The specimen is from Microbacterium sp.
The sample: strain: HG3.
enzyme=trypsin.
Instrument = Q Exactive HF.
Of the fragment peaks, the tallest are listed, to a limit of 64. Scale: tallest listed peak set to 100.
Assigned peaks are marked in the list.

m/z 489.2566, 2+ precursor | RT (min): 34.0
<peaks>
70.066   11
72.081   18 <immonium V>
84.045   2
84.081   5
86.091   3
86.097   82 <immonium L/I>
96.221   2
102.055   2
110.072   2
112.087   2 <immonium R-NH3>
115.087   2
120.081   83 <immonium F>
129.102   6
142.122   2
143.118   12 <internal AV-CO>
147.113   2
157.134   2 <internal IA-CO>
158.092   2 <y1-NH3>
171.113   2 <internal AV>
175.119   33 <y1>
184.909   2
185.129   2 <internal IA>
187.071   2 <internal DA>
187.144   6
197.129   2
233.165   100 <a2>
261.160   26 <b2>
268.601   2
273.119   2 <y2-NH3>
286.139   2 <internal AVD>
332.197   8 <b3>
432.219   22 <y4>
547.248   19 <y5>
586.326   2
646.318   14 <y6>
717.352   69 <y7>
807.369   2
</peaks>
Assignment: FIAVDAADR
Estimated probability: 99%
PTMs: none | Bonds covered: 5 of 8 | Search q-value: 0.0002 | Order taken from the database: F1-I2, A6-D8